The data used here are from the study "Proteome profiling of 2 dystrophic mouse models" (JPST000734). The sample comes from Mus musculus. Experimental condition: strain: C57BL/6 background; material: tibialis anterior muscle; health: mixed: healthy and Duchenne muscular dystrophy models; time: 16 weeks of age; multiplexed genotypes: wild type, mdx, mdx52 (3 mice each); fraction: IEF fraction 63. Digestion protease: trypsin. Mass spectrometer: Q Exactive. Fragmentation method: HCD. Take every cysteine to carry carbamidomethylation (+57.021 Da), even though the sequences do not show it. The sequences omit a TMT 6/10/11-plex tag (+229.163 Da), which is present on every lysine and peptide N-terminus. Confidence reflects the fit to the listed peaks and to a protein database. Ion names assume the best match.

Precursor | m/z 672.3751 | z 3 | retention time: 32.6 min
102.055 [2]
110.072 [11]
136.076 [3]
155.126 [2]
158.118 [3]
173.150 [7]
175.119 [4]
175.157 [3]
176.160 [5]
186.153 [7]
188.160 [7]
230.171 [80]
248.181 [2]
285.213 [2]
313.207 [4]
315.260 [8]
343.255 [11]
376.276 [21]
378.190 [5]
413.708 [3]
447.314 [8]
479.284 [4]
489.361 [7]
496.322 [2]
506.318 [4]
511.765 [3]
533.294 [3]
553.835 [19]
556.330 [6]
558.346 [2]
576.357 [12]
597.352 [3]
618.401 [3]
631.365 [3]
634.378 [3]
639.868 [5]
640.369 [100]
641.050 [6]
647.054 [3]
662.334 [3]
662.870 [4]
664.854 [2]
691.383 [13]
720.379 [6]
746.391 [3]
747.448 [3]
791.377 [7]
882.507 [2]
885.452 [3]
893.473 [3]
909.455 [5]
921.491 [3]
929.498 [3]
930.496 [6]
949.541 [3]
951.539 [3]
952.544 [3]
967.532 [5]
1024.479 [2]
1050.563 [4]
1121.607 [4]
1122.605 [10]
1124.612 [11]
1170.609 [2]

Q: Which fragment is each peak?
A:
y_1	376.276
y_2	447.314
y_3	576.357
y_4	691.383
y_5	909.455
y_6	1024.479
b_1	343.255
b_2	506.318
b_3	634.378
b_4^2+	496.322
b_5^2+	553.835
b_6^2+	662.870
b_7^2+	720.379
y_3-18	558.346
y_8-18^2+	746.391
a_1	315.260
imm(E)	102.055
imm(Y)	136.076
tag ion	230.171

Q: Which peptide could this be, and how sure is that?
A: LYQKDW[Dioxidation]DEAK (fairly confident, 90%)